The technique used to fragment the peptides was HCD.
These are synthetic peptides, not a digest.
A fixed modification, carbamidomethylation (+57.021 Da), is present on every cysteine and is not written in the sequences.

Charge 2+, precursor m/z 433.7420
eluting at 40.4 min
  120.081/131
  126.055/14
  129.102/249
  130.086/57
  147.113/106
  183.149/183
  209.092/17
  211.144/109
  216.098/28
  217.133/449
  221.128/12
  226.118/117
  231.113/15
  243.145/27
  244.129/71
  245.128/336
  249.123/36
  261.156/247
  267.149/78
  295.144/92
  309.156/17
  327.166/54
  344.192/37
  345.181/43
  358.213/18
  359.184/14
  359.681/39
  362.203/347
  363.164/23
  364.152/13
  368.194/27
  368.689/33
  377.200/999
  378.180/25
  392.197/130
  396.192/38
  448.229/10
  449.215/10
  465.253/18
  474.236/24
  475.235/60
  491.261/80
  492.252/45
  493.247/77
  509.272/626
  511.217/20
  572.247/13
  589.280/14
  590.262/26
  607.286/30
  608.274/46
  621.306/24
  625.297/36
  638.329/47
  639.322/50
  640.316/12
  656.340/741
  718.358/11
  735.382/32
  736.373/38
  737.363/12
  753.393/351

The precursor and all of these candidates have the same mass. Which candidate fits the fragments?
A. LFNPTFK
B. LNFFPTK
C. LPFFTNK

Option: C; peptide: LPFFTNK.

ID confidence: very high, 99%
Marked peaks:
147.113	y1
261.156	y2
362.203	y3
509.272	y4
656.340	y5
753.393	y6
377.200	y6++
211.144	b2
358.213	b3
129.102	y1-H2O
130.086	y1-NH3
243.145	y2-H2O
244.129	y2-NH3
344.192	y3-H2O
491.261	y4-H2O
638.329	y5-H2O
735.382	y6-H2O
736.373	y6-NH3
368.194	y6-H2O++
368.689	y6-NH3++
183.149	a2
216.098	internal TN
217.133	internal PF-CO
221.128	internal FT-CO
231.113	internal FT-H2O
245.128	internal PF
249.123	internal FT
267.149	internal FF-CO
295.144	internal FF
363.164	internal FTN
378.180	internal FFT-H2O
392.197	internal PFF
396.192	internal FFT
493.247	internal PFFT
607.286	internal PFFTN
120.081	imm. F